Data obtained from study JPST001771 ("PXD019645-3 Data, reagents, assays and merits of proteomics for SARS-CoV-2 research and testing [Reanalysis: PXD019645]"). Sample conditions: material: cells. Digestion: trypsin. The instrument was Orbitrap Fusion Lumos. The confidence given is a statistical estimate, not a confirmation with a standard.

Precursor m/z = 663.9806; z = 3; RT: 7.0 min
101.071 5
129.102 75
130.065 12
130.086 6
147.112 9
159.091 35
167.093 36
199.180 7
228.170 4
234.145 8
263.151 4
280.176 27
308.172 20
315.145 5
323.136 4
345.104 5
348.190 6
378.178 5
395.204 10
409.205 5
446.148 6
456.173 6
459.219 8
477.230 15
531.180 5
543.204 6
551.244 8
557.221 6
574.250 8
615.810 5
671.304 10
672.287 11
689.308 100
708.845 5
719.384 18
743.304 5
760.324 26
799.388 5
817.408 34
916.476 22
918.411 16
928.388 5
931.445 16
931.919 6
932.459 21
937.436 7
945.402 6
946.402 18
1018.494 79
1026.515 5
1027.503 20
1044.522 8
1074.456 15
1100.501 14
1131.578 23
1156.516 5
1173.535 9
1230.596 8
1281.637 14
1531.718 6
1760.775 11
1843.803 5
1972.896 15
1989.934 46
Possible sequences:
1) KTNDDWWQVKPDENSK - 99%
Modifications: none
Bond coverage: 12 of 15
Observed mass: 1988.920 Da
Residues the ladder does not order: K1-T2, N3-D4, P11-D12
Marked peaks: 101.071 is imm. Q, 129.102 is y1-H2O, 130.086 is y1-NH3, 147.112 is y1, 159.091 is imm. W, 228.170 is internal-VK, 234.145 is y2, 315.145 is internal-WQ, 345.104 is internal-NDD, 348.190 is y3, 409.205 is y7++, 446.148 is internal-TNDD, 456.173 is internal-PDEN, 459.219 is b4, 477.230 is y4, 531.180 is internal-NDDW, 543.204 is internal-PDENS, 557.221 is b5-NH3, 574.250 is b5, 615.810 is y10++, 671.304 is y6-H2O, 672.287 is y6-NH3, 689.308 is y6, 708.845 is y11++, 743.304 is b6-NH3, 760.324 is b6, 799.388 is y7-H2O, 817.408 is y7, 916.476 is y8, 918.411 is a7, 928.388 is b7-H2O, 946.402 is b7, 1026.515 is y9-H2O, 1027.503 is y9-NH3, 1044.522 is y9, 1074.456 is b8, 1156.516 is b9-NH3, 1173.535 is b9, 1230.596 is y10, 1531.718 is y12, 1760.775 is y14, 1843.803 is b15, 1989.934 is precursor